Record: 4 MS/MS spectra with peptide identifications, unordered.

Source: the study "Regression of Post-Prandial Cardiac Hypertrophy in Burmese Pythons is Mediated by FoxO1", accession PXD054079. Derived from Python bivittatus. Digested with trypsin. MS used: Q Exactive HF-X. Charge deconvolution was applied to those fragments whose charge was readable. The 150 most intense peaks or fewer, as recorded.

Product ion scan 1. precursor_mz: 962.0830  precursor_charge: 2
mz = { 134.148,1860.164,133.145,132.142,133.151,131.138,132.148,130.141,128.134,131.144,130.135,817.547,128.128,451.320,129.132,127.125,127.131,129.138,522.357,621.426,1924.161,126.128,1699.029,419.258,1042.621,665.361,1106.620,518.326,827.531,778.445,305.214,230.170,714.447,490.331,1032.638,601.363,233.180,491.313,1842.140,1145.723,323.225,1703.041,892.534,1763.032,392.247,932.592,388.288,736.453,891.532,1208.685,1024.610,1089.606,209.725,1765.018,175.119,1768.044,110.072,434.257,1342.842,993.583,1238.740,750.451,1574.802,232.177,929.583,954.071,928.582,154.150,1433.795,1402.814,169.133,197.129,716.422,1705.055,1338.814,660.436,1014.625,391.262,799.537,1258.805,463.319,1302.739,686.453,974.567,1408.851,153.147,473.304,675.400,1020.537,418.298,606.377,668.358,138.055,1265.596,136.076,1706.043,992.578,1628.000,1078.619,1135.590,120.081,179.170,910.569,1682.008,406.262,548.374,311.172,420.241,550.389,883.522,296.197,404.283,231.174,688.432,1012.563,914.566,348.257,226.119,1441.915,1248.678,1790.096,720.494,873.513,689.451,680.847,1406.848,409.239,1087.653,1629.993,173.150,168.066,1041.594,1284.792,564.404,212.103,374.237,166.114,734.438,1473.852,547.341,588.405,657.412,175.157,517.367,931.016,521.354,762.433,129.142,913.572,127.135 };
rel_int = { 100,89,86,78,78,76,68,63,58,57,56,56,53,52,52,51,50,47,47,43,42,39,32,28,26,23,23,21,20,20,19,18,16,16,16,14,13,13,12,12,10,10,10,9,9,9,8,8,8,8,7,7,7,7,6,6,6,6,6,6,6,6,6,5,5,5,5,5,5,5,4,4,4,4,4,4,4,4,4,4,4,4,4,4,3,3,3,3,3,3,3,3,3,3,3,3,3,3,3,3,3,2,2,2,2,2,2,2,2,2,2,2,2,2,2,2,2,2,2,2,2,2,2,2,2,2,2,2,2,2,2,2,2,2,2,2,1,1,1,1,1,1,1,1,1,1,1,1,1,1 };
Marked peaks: 451.320 [y1 +K[+304.2071]] | 522.357 [y2 +A] | 621.426 [y3 +V] | 720.494 [y4 +V] | 817.547 [y5 +P] | 1032.638 [y7 +TN] | 1145.723 [y8 +L] | 1258.805 [y9 +I] | 419.258 [b1 +[+304.2071]-N] | 518.326 [b2 +V] | 665.361 [b3 +M[+15.9949]] | 778.445 [b4 +I] | 891.532 [b5 +L] | 992.578 [b6 +T] | 1106.620 [b7 +N] | 1302.739 [b9 +PV] | 914.566 [y6-NH3] | 1014.625 [y7-H2O] | 601.363 [b3-CH4SO] | 714.447 [b4-CH4SO] | 827.531 [b5-CH4SO] | 873.513 [b5-H2O] | 928.582 [b6-CH4SO] | 974.567 [b6-H2O] | 1042.621 [b7-CH4SO] | 1238.740 [b9-CH4SO] | 1408.851 [b11-CH4SO] | 391.262 [a1] | 490.331 [a2] | 750.451 [a4] | 1078.619 [a7] | 296.197 [internal-PVV] | 311.172 [internal-NPV] | 305.214 [whole tag] | 126.128 [tag reporter] | 127.125 [tag reporter] | 127.131 [tag reporter] | 127.135 [tag reporter] | 128.128 [tag reporter] | 128.134 [tag reporter] | 129.132 [tag reporter] | 129.138 [tag reporter] | 129.142 [tag reporter] | 130.135 [tag reporter] | 130.141 [tag reporter] | 131.138 [tag reporter] | 131.144 [tag reporter] | 132.142 [tag reporter] | 132.148 [tag reporter] | 133.145 [tag reporter] | 133.151 [tag reporter] | 134.148 [tag reporter] | 929.583 [b6-CH4SO isotope]
Possible sequences:
  [+304.2071]-NVM[+15.9949]ILTNPVVAK[+304.2071] (prob. 0.99)
Bond coverage: 11 of 11; Organism: Python bivittatus; Neutral mass: 1922.151 Da

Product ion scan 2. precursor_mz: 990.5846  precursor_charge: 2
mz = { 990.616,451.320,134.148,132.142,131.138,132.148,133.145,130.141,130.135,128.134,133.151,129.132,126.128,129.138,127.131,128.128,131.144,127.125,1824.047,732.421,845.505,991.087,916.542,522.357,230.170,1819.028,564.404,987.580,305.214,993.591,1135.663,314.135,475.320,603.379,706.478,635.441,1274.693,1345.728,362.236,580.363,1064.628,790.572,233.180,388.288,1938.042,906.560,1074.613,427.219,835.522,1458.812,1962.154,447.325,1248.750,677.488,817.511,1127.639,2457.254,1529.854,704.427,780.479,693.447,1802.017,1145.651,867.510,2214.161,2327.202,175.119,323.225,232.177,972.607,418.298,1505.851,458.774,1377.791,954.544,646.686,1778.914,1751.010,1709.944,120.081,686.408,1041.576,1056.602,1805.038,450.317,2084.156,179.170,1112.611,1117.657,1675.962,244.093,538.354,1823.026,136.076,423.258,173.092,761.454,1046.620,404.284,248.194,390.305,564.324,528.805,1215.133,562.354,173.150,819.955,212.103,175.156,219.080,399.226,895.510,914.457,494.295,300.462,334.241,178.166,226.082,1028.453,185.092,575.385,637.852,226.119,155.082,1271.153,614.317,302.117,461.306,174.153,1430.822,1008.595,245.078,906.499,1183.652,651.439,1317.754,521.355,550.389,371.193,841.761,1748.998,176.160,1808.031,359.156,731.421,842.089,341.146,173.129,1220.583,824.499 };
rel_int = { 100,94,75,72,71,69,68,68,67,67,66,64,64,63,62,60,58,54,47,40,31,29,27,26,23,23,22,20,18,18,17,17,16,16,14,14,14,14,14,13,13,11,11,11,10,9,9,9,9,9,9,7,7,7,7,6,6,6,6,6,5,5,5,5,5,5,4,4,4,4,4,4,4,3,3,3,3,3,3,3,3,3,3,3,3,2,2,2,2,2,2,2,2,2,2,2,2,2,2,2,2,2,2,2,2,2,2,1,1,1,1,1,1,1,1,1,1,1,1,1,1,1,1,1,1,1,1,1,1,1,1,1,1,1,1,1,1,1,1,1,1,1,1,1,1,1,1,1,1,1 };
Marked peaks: 451.320 [y1 +K[+304.2071]] | 522.357 [y2 +A] | 635.441 [y3 +L] | 706.478 [y4 +A] | 835.522 [y5 +E] | 906.560 [y6 +A] | 993.591 [y7 +S] | 1064.628 [y8 +A] | 1135.663 [y9 +A] | 1248.750 [y10 +I] | 1377.791 [y11 +E] | 1505.851 [y12 +Q] | 362.236 [b1 +[+304.2071]-G] | 475.320 [b2 +I] | 603.379 [b3 +Q] | 732.421 [b4 +E] | 845.505 [b5 +I] | 916.542 [b6 +A] | 987.580 [b7 +A] | 1074.613 [b8 +S] | 1145.651 [b9 +A] | 1274.693 [b10 +E] | 1345.728 [b11 +A] | 1458.812 [b12 +L] | 1529.854 [b13 +A] | 817.511 [y5-H2O] | 1046.620 [y8-H2O] | 1117.657 [y9-H2O] | 1056.602 [b8-H2O] | 1127.639 [b9-H2O] | 334.241 [a1] | 447.325 [a2] | 575.385 [a3] | 704.427 [a4] | 1430.822 [a12] | 359.156 [internal-ASAE] | 371.193 [internal-IQE] | 305.214 [whole tag] | 126.128 [tag reporter] | 127.125 [tag reporter] | 127.131 [tag reporter] | 128.128 [tag reporter] | 128.134 [tag reporter] | 129.132 [tag reporter] | 129.138 [tag reporter] | 130.135 [tag reporter] | 130.141 [tag reporter] | 131.138 [tag reporter] | 131.144 [tag reporter] | 132.142 [tag reporter] | 132.148 [tag reporter] | 133.145 [tag reporter] | 133.151 [tag reporter] | 134.148 [tag reporter]
Possible sequences:
  [+304.2071]-GIQEIAASAEALAK[+304.2071] (prob. 0.99)
Bond coverage: 13 of 13; Organism: Python bivittatus; Neutral mass: 1979.155 Da

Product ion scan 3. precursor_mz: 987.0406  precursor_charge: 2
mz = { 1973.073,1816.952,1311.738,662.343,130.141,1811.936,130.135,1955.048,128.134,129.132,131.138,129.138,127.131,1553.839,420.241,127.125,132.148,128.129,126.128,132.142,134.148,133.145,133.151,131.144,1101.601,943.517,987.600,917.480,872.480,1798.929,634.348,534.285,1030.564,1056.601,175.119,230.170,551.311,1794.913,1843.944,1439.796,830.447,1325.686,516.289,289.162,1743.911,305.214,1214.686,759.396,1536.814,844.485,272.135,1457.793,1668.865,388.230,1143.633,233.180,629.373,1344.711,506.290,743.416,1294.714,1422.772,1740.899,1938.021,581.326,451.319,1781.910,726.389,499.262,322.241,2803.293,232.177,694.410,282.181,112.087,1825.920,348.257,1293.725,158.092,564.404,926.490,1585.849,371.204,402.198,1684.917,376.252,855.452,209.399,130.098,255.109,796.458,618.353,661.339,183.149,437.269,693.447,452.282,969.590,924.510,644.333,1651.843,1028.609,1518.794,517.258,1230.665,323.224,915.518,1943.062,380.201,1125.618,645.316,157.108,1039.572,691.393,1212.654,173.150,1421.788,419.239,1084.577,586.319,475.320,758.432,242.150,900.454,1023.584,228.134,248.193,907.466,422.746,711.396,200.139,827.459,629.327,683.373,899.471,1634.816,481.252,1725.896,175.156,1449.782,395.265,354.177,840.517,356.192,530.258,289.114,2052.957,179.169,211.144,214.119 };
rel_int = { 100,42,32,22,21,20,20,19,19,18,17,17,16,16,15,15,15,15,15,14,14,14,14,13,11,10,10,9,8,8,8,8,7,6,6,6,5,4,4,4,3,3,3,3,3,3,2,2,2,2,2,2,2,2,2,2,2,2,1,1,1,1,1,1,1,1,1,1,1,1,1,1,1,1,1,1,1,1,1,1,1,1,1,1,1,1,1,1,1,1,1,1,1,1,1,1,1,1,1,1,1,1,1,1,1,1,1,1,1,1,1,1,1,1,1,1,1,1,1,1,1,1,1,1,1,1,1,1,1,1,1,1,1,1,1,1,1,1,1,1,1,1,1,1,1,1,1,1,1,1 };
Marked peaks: 175.119 [y1 +R] | 289.162 [y2 +N] | 388.230 [y3 +V] | 516.289 [y4 +Q] | 629.373 [y5 +I] | 743.416 [y6 +N] | 830.447 [y7 +S] | 917.480 [y8 +S] | 1030.564 [y9 +L] | 1101.601 [y10 +A] | 1214.686 [y11 +I] | 1311.738 [y12 +P] | 1439.796 [y13 +Q] | 1553.839 [y14 +N] | 420.241 [b1 +[+304.2071]-D] | 534.285 [b2 +N] | 662.343 [b3 +Q] | 759.396 [b4 +P] | 872.480 [b5 +I] | 943.517 [b6 +A] | 1056.601 [b7 +L] | 1143.633 [b8 +S] | 1230.665 [b9 +S] | 1344.711 [b10 +N] | 1457.793 [b11 +I] | 1585.849 [b12 +Q] | 1684.917 [b13 +V] | 157.108 [y1-H2O] | 158.092 [y1-NH3] | 272.135 [y2-NH3] | 371.204 [y3-NH3] | 499.262 [y4-NH3] | 726.389 [y6-NH3] | 899.471 [y8-H2O] | 900.454 [y8-NH3] | 1084.577 [y10-NH3] | 1293.725 [y12-H2O] | 1294.714 [y12-NH3] | 1421.788 [y13-H2O] | 1422.772 [y13-NH3] | 711.396 [y13-H2O^2] | 1536.814 [y14-NH3] | 517.258 [b2-NH3] | 644.333 [b3-H2O] | 645.316 [b3-NH3] | 855.452 [b5-NH3] | 926.490 [b6-NH3] | 1039.572 [b7-NH3] | 1125.618 [b8-H2O] | 1212.654 [b9-H2O] | 506.290 [a2] | 634.348 [a3] | 844.485 [a5] | 915.518 [a6] | 1028.609 [a7] | 1973.073 [p] | 183.149 [internal-PI-CO] | 200.139 [internal-NI-CO] | 211.144 [internal-PI] | 214.119 [internal-VN] | 228.134 [internal-NI] | 242.150 [internal-IQ] | 282.181 [internal-PIA] | 289.114 [internal-SSN] | 356.192 [internal-NIQ] | 395.265 [internal-PIAL] | 402.198 [internal-LSSN] | 112.087 [immonium R-NH3] | 305.214 [whole tag] | 126.128 [tag reporter] | 127.125 [tag reporter] | 127.131 [tag reporter] | 128.129 [tag reporter] | 128.134 [tag reporter] | 129.132 [tag reporter] | 129.138 [tag reporter] | 130.135 [tag reporter] | 130.141 [tag reporter] | 131.138 [tag reporter] | 131.144 [tag reporter] | 132.142 [tag reporter] | 132.148 [tag reporter] | 133.145 [tag reporter] | 133.151 [tag reporter] | 134.148 [tag reporter]
Possible sequences:
  [+304.2071]-DNQPIALSSNIQVNR (prob. 0.99)
Bond coverage: 14 of 14; Organism: Python bivittatus; Neutral mass: 1972.067 Da

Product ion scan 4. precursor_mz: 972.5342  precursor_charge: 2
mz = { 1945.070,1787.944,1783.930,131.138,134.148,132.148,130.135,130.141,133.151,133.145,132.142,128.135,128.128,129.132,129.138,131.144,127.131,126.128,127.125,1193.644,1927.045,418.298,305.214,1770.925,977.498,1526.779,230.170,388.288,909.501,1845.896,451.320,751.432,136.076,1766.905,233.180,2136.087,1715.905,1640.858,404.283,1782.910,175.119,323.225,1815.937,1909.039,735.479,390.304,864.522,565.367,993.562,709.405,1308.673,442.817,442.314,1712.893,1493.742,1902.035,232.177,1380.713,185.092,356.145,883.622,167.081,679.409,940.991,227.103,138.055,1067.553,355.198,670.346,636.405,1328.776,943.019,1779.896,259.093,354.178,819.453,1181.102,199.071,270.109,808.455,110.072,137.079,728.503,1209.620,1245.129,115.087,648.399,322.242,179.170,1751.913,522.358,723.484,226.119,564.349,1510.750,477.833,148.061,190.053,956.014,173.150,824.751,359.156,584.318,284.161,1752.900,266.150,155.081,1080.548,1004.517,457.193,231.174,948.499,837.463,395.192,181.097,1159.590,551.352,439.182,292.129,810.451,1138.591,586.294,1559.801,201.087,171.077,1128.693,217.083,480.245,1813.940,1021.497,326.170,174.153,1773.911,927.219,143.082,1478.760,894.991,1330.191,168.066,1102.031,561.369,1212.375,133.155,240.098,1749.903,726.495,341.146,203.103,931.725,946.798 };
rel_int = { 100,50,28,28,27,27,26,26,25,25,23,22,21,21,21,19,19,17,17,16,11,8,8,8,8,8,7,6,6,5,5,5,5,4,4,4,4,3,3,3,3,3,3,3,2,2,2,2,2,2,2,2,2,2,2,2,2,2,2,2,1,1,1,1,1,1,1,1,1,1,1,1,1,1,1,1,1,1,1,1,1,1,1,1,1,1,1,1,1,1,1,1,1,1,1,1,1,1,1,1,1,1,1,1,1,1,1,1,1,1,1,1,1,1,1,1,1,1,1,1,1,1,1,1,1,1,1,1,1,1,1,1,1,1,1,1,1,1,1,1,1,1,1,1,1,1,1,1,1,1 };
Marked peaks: 175.119 [y1 +R] | 735.479 [y3 +QK[+304.2071]] | 864.522 [y4 +E] | 993.562 [y5 +E] | 1193.644 [y7 +AE] | 1308.673 [y8 +D] | 1526.779 [y10 +FA] | 418.298 [b1 +[+304.2071]-L] | 565.367 [b2 +F] | 636.405 [b3 +A] | 751.432 [b4 +D] | 1080.548 [b7 +AEE] | 390.304 [a1] | 305.214 [whole tag] | 126.128 [tag reporter] | 127.125 [tag reporter] | 127.131 [tag reporter] | 128.128 [tag reporter] | 128.135 [tag reporter] | 129.132 [tag reporter] | 129.138 [tag reporter] | 130.135 [tag reporter] | 130.141 [tag reporter] | 131.138 [tag reporter] | 131.144 [tag reporter] | 132.142 [tag reporter] | 132.148 [tag reporter] | 133.145 [tag reporter] | 133.151 [tag reporter] | 133.155 [tag reporter] | 134.148 [tag reporter]
Possible sequences:
  [+304.2071]-LFADAEEEQK[+304.2071]R (prob. 0.90)
Bond coverage: 8 of 10; Organism: Python bivittatus; Neutral mass: 1943.054 Da